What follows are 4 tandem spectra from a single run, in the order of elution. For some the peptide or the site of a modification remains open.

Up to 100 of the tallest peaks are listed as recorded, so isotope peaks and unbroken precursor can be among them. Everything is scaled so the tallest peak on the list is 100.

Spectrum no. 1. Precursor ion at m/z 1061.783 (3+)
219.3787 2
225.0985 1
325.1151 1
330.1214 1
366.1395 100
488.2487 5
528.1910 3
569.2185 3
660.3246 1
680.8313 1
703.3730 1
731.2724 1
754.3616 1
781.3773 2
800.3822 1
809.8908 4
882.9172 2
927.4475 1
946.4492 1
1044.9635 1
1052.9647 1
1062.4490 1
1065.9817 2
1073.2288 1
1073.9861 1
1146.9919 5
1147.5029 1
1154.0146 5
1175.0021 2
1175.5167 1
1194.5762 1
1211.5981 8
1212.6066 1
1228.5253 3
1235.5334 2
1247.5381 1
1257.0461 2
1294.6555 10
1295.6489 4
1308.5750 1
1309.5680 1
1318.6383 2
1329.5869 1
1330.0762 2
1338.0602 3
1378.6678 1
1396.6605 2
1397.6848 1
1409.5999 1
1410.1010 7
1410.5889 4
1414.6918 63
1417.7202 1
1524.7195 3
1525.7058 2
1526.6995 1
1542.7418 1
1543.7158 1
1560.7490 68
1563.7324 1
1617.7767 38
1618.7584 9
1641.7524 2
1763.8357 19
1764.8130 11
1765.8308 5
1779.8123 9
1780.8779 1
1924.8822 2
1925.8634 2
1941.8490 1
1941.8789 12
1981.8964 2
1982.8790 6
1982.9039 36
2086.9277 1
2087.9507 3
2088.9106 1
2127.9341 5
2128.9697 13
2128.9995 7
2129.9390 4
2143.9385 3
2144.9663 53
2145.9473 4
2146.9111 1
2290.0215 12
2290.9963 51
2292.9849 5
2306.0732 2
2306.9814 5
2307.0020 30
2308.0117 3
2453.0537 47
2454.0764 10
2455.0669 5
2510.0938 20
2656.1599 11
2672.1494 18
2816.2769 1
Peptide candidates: no peptide assigned
Observed mass: 3182.327 Da

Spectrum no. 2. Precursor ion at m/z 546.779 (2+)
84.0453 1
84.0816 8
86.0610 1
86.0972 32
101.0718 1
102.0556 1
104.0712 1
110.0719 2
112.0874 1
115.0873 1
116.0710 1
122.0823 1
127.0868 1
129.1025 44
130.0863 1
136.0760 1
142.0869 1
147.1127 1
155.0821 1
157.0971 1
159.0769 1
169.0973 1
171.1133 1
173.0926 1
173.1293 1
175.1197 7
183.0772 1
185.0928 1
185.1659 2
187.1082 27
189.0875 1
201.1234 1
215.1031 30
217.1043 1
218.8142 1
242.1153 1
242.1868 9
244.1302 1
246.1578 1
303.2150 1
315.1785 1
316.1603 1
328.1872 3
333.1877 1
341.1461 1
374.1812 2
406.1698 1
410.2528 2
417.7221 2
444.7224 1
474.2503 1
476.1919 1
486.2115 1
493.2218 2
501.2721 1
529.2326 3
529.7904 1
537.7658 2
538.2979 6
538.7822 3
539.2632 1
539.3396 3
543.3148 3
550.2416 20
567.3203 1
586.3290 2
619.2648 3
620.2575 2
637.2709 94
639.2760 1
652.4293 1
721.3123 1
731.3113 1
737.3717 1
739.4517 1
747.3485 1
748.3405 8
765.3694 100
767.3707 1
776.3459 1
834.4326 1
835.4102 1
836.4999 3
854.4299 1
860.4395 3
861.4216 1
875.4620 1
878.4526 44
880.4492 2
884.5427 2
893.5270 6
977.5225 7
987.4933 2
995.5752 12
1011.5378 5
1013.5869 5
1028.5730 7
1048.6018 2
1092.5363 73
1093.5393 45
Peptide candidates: not identified
Observed mass: 1091.543 Da

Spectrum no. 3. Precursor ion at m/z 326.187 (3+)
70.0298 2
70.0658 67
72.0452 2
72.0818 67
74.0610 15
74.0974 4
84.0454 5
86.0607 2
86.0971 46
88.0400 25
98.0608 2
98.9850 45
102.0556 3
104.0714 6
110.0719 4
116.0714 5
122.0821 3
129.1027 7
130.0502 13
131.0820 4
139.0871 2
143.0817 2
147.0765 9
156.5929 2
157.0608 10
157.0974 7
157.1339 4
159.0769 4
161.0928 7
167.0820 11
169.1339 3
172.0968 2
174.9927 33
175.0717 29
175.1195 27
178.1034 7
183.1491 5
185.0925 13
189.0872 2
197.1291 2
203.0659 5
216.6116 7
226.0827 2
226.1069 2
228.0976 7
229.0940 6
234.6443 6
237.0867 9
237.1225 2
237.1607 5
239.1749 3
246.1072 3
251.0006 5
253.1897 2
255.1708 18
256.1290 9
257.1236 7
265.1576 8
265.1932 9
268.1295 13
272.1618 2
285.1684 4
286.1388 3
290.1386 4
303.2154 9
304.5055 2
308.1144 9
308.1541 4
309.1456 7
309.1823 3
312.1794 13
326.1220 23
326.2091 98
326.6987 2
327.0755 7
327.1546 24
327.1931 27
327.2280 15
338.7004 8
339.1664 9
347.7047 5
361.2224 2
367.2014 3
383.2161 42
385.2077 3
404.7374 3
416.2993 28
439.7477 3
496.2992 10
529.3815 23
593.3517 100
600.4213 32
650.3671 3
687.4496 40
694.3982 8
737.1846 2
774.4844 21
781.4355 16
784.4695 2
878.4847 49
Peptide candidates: unidentified
Observed mass: 975.539 Da
A peptide near this m/z would explain some peaks: VPSTPIAHR (3+), giving y1 175.1195, b2 197.1291, y2 312.1794, y3 383.2161, b4 385.2077, y4 496.2992, y5 593.3517, y6 694.3982, y7 781.4355, y8 878.4847

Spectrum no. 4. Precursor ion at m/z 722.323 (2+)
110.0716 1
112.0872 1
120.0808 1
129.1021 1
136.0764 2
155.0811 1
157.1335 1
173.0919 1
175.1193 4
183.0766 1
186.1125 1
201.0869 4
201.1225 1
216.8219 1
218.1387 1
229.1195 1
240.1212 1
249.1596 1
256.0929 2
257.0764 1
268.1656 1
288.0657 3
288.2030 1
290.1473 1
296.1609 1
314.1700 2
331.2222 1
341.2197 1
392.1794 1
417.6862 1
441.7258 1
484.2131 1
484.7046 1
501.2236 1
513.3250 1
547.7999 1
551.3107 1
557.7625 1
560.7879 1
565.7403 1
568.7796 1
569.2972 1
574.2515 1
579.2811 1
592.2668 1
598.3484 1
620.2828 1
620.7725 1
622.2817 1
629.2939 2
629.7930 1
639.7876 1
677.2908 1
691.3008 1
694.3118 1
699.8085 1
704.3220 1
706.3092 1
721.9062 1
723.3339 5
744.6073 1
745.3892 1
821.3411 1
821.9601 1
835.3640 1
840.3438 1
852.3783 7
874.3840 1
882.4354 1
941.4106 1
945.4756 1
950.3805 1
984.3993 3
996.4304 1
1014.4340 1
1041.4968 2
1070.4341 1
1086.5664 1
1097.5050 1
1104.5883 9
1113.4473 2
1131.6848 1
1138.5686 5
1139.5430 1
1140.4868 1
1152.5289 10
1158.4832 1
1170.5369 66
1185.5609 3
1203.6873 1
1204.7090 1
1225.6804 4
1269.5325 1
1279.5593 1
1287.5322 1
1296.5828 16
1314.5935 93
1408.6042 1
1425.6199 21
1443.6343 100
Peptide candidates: no peptide assigned
Observed mass: 1442.631 Da

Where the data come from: Sample from Homo sapiens. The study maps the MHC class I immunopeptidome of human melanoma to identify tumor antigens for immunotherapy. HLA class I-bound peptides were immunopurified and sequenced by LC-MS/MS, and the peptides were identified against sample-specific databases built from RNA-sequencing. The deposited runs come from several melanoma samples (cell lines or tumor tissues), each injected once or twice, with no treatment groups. Conditions of this sample: extract: MHC class I immunoprecipitated peptides. The peptides were not produced by a protease digestion step. The instrument in this experiment was orbitrap.